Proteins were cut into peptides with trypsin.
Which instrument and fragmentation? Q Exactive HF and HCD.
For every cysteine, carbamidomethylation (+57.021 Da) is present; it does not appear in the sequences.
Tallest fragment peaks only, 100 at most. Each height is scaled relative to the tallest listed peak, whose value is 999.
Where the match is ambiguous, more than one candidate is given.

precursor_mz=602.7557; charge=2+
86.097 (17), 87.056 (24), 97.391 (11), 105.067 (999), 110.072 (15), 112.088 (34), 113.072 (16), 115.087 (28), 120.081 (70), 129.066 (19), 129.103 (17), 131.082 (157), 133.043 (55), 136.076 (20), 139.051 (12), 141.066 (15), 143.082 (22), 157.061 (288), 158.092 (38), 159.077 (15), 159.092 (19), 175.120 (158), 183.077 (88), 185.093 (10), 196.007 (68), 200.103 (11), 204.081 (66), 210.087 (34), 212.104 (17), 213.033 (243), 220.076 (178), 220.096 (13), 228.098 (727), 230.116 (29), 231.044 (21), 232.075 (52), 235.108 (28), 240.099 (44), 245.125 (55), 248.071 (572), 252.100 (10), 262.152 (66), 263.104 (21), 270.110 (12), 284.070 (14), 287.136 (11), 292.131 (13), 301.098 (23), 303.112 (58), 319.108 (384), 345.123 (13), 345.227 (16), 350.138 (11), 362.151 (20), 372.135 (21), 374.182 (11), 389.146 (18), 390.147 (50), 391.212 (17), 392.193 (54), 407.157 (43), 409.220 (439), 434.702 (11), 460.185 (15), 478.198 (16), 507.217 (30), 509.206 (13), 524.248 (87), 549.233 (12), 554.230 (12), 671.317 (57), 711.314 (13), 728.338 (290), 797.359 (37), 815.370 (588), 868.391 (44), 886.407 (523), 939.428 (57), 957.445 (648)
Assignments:
mz,ion
175.120,y1
262.152,y2
409.220,y3
524.248,y4
671.317,y5
728.338,y6
815.370,y7
886.407,y8
957.445,y9
248.071,b2
319.108,b3
390.147,b4
158.092,y1-NH3
245.125,y2-NH3
391.212,y3-H2O
392.193,y3-NH3
507.217,y4-NH3
711.314,y6-NH3
797.359,y7-H2O
868.391,y8-H2O
434.702,y8-H2O++
939.428,y9-H2O
301.098,b3-H2O
372.135,b4-H2O
220.076,a2
362.151,a4
115.087,int. AA-CO
131.082,int. AS-CO
141.066,int. AS-H2O
143.082,int. AA
159.077,int. AS
204.081,int. CA-CO
212.104,int. AAS-H2O
230.116,int. AAS
232.075,int. CA
235.108,int. FS
263.104,int. FD
287.136,int. AASG
292.131,int. SGF
303.112,int. CAA
350.138,int. DFS
407.157,int. SGFD
112.088,imm(R-NH3)
120.081,imm(F)
133.043,imm(C(cam))
Candidates:
* SCAASGFDFSR [firm]
Modifications: only the fixed ones
Monoisotopic mass: 1203.4979 Da
Mass error: -0.9 ppm
Share of listed intensity explained: 64%
Backbone bonds with an ion: 9 of 10
Precursor neutral mass: 1203.497 Da
Residues whose order the peaks leave open: S1-C2